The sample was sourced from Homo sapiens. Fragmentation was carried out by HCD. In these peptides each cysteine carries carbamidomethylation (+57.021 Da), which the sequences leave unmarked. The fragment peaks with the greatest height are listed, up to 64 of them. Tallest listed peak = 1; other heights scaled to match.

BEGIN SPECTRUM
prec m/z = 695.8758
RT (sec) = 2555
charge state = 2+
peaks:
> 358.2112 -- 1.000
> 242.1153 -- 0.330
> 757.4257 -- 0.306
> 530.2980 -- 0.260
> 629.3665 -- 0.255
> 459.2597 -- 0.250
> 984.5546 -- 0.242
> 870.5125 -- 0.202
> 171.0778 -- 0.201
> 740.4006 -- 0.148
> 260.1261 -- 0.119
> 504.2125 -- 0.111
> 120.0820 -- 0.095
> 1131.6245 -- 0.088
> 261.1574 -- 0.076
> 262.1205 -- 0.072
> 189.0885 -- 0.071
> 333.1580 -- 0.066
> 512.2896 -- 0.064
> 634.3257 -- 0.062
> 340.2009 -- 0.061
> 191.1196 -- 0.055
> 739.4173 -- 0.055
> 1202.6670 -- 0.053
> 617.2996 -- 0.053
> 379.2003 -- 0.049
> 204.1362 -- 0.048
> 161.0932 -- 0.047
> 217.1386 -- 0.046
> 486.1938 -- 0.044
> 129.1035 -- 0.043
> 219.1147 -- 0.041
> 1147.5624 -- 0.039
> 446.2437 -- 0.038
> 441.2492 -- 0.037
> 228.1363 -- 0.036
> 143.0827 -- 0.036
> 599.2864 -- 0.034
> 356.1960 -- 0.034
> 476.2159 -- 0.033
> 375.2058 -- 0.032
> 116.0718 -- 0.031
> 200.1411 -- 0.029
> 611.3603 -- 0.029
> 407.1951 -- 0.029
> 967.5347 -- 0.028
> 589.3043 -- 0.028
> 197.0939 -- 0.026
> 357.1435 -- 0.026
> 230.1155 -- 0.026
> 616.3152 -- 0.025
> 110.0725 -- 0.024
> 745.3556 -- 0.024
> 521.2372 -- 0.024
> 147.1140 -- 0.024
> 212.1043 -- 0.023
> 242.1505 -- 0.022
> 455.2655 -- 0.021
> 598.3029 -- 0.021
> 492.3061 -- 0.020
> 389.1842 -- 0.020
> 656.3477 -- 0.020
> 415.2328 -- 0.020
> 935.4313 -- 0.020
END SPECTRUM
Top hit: STAFNLQVATPGGK
Certainty: very high
Mods: none
Formula: C61H99N17O20
Protein: Glutamine amidotransferase-like class 1 domain-containing protein 1 (GATD1, Q8NB37)
Position in protein: 36-49
Taxon: Homo sapiens
Observed mass: 1389.737 Da
Fragment matches: 120.0820: imm F | 129.1035: y1-H2O | 147.1140: y1 | 161.0932: a2 | 171.0778: b2-H2O | 189.0885: b2 | 191.1196: internal AF-CO | 200.1411: internal NL-CO | 204.1362: y2 | 212.1043: internal PGG | 219.1147: internal AF | 228.1363: internal NL | 242.1153: b3-H2O | 242.1505: internal LQ | 260.1261: b3 | 261.1574: y3 | 262.1205: internal FN | 333.1580: internal AFN | 340.2009: y4-H2O | 356.1960: internal NLQ | 358.2112: y4 | 375.2058: internal FNL | 379.2003: a4 | 389.1842: b4-H2O | 407.1951: b4 | 441.2492: y5-H2O | 446.2437: internal AFNL | 455.2655: internal NLQV | 459.2597: y5 | 504.2125: b5-NH3 | 512.2896: y6-H2O | 521.2372: b5 | 530.2980: y6 | 611.3603: y7-H2O | 616.3152: b6-H2O | 617.2996: b6-NH3 | 629.3665: y7 | 634.3257: b6 | 739.4173: y8-H2O | 740.4006: y8-NH3 | 745.3556: b7-NH3 | 757.4257: y8 | 870.5125: y9 | 967.5347: y10-NH3 | 984.5546: y10 | 1131.6245: y11 | 1202.6670: y12